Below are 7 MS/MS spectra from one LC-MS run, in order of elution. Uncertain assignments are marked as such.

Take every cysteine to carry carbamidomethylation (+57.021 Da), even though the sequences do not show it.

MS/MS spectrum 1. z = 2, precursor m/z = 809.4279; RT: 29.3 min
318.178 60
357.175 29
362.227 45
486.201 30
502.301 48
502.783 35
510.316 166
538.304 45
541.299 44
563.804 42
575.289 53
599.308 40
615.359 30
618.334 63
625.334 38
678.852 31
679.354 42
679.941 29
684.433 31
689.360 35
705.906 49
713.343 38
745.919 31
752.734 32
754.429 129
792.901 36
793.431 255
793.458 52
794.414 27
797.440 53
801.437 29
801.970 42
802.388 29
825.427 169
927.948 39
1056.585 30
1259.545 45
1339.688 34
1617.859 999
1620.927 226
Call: FIGALDAHPADHVVR 0.90
PTMs: none
Mass error: -0.7 ppm
Order taken from the database: F1-I2, A4-L5, D6-H8, P9-A10, H12-R15
Annotation: 510.316 (y4), 625.334 (y5), 793.431 (y7), 679.354 (y13²⁺), 318.178 (b3), 502.301 (b5), 825.427 (b8), 1339.688 (y13-H2O), 599.308 (b6-H2O), 357.175 (int GALD)

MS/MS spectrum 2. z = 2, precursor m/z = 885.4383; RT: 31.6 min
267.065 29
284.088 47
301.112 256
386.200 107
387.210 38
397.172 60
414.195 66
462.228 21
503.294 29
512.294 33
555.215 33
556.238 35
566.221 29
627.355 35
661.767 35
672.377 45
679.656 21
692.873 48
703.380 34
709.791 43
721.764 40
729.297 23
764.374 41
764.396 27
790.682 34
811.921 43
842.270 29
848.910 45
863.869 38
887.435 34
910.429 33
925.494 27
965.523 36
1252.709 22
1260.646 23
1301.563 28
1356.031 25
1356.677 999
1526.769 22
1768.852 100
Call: DQGLPPTGSVDAETLNR 0.90
PTMs: none
Mass error: +1.6 ppm
Order taken from the database: D1-Q2, P5-D11, A12-E13, T14-R17
Annotation: 503.294 (y4), 703.380 (y6), 1356.677 (y13), 1526.769 (y15), 301.112 (b3), 414.195 (b4), 284.088 (b3-NH3), 397.172 (b4-NH3), 386.200 (a4)

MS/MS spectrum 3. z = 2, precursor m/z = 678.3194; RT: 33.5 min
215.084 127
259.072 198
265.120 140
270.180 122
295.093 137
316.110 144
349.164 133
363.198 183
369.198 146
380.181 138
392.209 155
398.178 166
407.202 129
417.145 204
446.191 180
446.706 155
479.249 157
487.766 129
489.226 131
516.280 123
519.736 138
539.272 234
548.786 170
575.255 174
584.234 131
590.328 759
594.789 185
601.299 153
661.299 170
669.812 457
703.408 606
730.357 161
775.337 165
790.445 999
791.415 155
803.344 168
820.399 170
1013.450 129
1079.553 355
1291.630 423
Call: M(ox)ETGMSLLNSTR 0.90
PTMs: oxidation on M1
Mass error: +1.6 ppm
Order taken from the database: M1-E2, T3-M5, L8-N9, S10-R12
Annotation: 363.198 (y3), 590.328 (y5), 703.408 (y6), 790.445 (y7), 1079.553 (y10), 259.072 (b2-H2O), 417.145 (b4-H2O), 669.812 (prec-NH3²⁺)

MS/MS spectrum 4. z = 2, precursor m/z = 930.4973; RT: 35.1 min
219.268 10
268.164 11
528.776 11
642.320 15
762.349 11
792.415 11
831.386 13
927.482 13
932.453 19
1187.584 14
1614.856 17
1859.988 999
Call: FVPGRETTVAELNDALK 0.60
Annotation: 1187.584 (b11), 528.776 (y10-NH3²⁺), 1859.988 (prec)

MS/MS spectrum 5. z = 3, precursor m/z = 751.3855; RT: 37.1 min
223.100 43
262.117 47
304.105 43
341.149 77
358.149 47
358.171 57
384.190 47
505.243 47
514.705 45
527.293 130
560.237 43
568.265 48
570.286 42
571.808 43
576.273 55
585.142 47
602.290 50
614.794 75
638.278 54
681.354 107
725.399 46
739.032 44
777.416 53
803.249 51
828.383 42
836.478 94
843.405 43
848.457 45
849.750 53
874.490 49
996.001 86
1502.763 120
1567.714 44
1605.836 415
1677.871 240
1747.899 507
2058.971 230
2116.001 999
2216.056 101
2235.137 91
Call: FNSGVAAPFFGHLAHTAPGPTR 0.90
PTMs: none
Mass error: +2.7 ppm
Order taken from the database: F1-N2, S3-V5, P8-F9, F10-A17, P18-R22
Annotation: 527.293 (y5), 681.354 (y13²⁺), 1605.836 (y15), 1747.899 (y17), 996.001 (y20²⁺), 262.117 (b2), 505.243 (b5), 576.273 (b6), 358.171 (int NSGV)

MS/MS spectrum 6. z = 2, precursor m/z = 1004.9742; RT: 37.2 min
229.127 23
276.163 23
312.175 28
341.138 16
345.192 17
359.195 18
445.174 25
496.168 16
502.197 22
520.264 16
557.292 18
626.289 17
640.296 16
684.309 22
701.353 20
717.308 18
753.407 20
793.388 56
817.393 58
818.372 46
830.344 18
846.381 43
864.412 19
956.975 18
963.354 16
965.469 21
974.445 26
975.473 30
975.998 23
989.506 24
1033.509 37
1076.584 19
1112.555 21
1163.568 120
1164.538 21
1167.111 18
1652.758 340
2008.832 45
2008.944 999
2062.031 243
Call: WGLPNDYPTTAPAYSEAR 0.90
PTMs: none
Mass error: +0.6 ppm
Order taken from the database: W1-L3, P4-Y7, P8-T9, P12-R18
Annotation: 793.388 (y7), 864.412 (y8), 965.469 (y9), 1163.568 (y11), 1652.758 (y15), 846.381 (b7), 229.127 (y2-NH3), 818.372 (y15-NH3²⁺), 2008.944 (prec)

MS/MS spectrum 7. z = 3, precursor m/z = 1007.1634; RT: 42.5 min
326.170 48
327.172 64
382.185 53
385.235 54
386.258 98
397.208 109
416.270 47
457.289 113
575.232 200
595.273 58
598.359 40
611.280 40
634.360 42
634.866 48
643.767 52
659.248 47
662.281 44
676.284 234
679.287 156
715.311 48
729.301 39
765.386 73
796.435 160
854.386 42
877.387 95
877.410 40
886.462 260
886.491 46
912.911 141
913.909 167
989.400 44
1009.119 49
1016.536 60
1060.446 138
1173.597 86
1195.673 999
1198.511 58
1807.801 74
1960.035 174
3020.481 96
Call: TETDQTPDTAPEAAPEVAPIVSDDLAPLR 0.90
PTMs: none
Mass error: +0.5 ppm
Order taken from the database: T1-Q5, P7-T9, P11-A14, P15-A18, P19-V21, S22-R29
Annotation: 886.462 (y8), 1195.673 (y11), 796.435 (y15²⁺), 1960.035 (y19), 575.232 (b5), 676.284 (b6), 989.400 (b9), 1060.446 (b10), 659.248 (b6-NH3), 1807.801 (b18-NH3), 326.170 (int PEV), 397.208 (int APEV), 595.273 (int PEAAPE)

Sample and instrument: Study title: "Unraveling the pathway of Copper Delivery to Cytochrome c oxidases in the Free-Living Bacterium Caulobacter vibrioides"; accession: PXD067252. Sample source (organism): Caulobacter vibrioides NA1000. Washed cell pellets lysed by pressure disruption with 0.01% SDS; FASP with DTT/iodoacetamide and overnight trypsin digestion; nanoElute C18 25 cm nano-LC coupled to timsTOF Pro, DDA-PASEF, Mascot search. Proteins were digested with trypsin. MS used: timsTOF Pro.